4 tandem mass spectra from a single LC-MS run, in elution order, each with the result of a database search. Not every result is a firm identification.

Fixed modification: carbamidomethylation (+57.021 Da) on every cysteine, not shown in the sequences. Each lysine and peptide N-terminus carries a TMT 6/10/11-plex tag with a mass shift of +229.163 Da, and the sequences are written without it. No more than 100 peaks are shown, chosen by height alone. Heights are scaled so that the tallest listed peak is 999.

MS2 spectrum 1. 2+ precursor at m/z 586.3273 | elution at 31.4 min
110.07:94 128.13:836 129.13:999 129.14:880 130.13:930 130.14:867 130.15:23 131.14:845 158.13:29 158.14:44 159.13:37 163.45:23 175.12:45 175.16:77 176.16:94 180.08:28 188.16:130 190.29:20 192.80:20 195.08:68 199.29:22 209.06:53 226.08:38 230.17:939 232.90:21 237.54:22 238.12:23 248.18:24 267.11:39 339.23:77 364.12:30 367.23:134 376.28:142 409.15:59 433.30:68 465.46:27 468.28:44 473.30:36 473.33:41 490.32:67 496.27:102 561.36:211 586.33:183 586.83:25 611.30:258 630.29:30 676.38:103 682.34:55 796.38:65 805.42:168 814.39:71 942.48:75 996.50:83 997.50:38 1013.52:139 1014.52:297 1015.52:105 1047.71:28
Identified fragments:
reporter	128.13
reporter	129.13
reporter	129.14
reporter	130.13
reporter	130.14
reporter	130.15
reporter	131.14
intact tag	230.17
y1	376.28
y2	433.30
y3-NH3	473.30
y3	490.32
y4	561.36
parent++	586.33
parent++ isotope	586.83
b3	611.30
b4	682.34
b6	796.38
ID: T(ph)VTAGGK
Est. probability: 70%
Alternatives: TVT(ph)AGGK (25%)
Same sequence; the site is what is uncertain.
Protein match: SWI/SNF complex subunit SMARCC1 (SMARCC1, Q92922)
Protein positions: 415-421

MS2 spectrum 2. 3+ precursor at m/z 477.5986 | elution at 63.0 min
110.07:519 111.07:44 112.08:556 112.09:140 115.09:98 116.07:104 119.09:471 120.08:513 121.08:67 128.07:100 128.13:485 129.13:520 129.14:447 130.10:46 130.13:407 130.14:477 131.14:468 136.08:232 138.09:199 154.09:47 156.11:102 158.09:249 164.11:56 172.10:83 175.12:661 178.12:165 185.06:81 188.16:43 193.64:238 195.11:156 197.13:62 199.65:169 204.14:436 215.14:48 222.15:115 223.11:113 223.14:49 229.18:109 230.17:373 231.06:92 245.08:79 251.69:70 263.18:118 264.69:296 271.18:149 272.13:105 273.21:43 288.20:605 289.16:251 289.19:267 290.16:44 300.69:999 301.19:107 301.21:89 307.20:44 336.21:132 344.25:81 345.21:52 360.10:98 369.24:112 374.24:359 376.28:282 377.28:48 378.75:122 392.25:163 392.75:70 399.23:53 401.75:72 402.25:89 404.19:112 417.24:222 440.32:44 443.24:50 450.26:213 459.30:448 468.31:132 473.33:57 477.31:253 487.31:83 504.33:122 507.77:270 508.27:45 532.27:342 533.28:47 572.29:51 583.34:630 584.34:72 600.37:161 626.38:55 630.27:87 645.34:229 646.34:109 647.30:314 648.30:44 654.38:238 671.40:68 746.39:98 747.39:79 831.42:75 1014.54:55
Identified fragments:
imm(R-NH3)	112.09
reporter	128.13
reporter	129.13
reporter	129.14
reporter	130.13
reporter	130.14
reporter	131.14
y1-NH3	158.09
y1	175.12
b1++	193.64
intact tag	230.17
y2-NH3	271.18
y2	288.20
b3++	300.69
b3++ isotope	301.19
b4++	336.21
internal-N(deam)DE	360.10
b5++	392.75
y3-H2O	399.23
y3	417.24
b6++	450.26
b2-NH3	468.31
b7++	507.77
b7++ isotope	508.27
y4	532.27
y4 isotope	533.28
b8++	572.29
b3-NH3	583.34
b3-NH3 isotope	584.34
b3	600.37
y5-NH3	630.27
y5	647.30
y5 isotope	648.30
b4-NH3	654.38
b4	671.40
y7	831.42
b7	1014.54
ID: RVDALN(deam)DEIR
Est. probability: 99%
Mass error: +0.8 ppm
Protein match: Structural maintenance of chromosomes protein 3 (SMC3, Q9UQE7)
Protein positions: 796-805

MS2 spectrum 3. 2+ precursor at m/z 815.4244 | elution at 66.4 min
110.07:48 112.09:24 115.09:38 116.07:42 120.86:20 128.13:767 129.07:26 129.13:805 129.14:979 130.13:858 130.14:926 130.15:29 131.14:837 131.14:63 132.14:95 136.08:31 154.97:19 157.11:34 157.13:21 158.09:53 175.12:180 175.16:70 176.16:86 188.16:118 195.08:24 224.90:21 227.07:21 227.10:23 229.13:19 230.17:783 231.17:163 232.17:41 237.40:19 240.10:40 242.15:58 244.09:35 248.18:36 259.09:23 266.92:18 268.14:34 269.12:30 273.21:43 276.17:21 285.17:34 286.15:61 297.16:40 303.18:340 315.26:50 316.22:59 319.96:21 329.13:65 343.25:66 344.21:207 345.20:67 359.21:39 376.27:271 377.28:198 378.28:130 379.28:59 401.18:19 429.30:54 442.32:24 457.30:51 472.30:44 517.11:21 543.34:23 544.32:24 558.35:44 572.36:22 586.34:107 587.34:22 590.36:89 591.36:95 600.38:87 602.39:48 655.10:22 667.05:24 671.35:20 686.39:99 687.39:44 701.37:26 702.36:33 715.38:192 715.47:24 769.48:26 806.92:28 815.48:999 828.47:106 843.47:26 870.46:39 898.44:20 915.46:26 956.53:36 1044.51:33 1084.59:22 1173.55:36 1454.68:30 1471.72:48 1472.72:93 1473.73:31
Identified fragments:
imm(R-NH3)	112.09
reporter	128.13
reporter	129.13
reporter	129.14
reporter	130.13
reporter	130.14
reporter	130.15
reporter	131.14
reporter	131.14
reporter isotope	132.14
y1-H2O	157.11
y1-NH3	158.09
y1	175.12
intact tag	230.17
intact tag isotope	231.17
intact tag 2nd isotope	232.17
y2-H2O	285.17
y2-NH3	286.15
y2	303.18
a1	316.22
b1	344.21
y3-NH3	401.18
a2	429.30
b2	457.30
a3	558.35
b3	586.34
b3 isotope	587.34
a4	687.39
b4	715.38
parent-NH3++	806.92
b5	828.47
y7-NH3	898.44
y7	915.46
b6	956.53
y8	1044.51
b7	1084.59
y9	1173.55
ID: NIEELQQQN(deam)QR
Est. probability: 99%
Mass error: +1.3 ppm
Protein match: Nucleoprotein TPR (TPR, P12270)
Protein positions: 542-552

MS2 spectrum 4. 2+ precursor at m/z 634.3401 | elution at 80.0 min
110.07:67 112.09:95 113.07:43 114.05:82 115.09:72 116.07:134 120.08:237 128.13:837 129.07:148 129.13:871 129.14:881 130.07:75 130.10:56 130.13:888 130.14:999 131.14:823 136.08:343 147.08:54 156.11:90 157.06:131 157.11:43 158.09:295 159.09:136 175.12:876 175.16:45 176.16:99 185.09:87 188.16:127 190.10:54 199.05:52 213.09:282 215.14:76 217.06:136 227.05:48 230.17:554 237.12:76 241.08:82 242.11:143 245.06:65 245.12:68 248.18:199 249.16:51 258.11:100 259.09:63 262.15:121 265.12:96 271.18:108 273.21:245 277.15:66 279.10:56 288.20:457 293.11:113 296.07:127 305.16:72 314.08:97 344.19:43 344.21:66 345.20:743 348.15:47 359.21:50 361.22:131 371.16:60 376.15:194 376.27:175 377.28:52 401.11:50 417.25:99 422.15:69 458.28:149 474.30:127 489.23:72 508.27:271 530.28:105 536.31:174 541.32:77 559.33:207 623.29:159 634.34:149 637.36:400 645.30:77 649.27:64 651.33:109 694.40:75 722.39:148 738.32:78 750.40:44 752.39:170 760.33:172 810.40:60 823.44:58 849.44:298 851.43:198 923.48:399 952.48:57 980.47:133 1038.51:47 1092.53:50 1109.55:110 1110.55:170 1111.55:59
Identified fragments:
imm(R-NH3)	112.09
reporter	128.13
reporter	129.13
reporter	129.14
reporter	130.13
reporter	130.14
reporter	131.14
imm(Y)	136.08
y1-H2O	157.11
y1-NH3	158.09
y1	175.12
intact tag	230.17
y2-NH3	271.18
y2	288.20
b1	345.20
y3	417.25
internal-YEE	422.15
b2	458.28
b3-H2O	541.32
b3	559.33
parent++	634.34
a4	694.40
b4	722.39
y6	810.40
a5	823.44
b5	851.43
y7	923.48
a6	952.48
b6	980.47
ID: N(deam)ITYEELR
Est. probability: 99%
Mass error: -0.2 ppm
Protein match: OCIA domain-containing protein 1 (OCIAD1, Q9NX40)
Protein positions: 196-203

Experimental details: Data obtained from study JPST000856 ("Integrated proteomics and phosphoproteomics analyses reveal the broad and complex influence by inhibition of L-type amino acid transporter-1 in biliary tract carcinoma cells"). The biological source of the sample is Homo sapiens. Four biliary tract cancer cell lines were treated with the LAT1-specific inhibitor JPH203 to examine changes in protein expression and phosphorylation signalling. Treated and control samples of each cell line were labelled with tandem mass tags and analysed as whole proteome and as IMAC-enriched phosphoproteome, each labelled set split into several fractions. The sample: strain: KKU-213; material: biliary tract cancer cells; extract: whole proteome. Peptides were produced with trypsin as the protease. Instrument: Q Exactive.